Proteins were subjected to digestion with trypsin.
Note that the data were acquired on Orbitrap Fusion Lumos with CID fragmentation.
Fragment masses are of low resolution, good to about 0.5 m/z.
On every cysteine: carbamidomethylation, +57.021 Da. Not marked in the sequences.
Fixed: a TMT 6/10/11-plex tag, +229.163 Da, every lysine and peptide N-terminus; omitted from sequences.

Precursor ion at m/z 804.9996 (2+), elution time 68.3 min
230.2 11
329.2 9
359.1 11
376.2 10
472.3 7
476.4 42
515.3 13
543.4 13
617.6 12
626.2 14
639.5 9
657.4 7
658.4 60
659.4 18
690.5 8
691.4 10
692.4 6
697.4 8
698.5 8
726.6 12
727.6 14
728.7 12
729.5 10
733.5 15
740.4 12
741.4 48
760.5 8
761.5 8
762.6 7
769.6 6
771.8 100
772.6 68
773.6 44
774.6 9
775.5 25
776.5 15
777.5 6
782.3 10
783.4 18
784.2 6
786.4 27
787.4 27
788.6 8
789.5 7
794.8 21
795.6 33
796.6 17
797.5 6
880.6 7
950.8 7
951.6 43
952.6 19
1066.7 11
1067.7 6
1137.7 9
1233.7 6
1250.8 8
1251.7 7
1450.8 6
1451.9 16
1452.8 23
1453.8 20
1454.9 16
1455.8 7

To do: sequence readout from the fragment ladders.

For the precursor at m/z 804.9996 in charge state 2+, the neutral mass is 1607.985 Da.

y series, reading in from the C-terminus, initial value water plus a proton (19.018):
y1 376.2: +357.2 = K(+229.16)
y2 733.5: +357.3 = K(+229.16)
y3 880.6: +147.1 = F
y4 951.6: +71.0 = A
y5 1066.7: +115.1 = D
y6 1137.7: +71.0 = A
y7 1250.8: +113.1 = L/I
The gap from the last y ion to the whole peptide (MH+) is 358.2, which corresponds to E with the terminal +229.16

Start at 1.007 (a proton) and follow the b series from the N-terminus:
b1 359.1: +358.1 = E with the terminal +229.16
b2 472.3: +113.2 = L/I
b3 543.4: +71.1 = A
b4 658.4: +115.0 = D

The peptide assignment is ELADAFKK, for which the calculated mass is 1607.986 Da. Note that the steps do not separate L from I.

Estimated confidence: confident
Matched peaks: b1 = 359.1, y1 = 376.2, b2 = 472.3, y4++ = 476.4, a3 = 515.3, b3 = 543.4, y7++ = 626.2, b4 = 658.4, b4 isotope = 659.4, y2 = 733.5, precursor-H2O++ = 795.6, y3 = 880.6, y4 = 951.6, y4 isotope = 952.6, y5 = 1066.7, y5 isotope = 1067.7, y6 = 1137.7, y7 = 1250.8, y7 isotope = 1251.7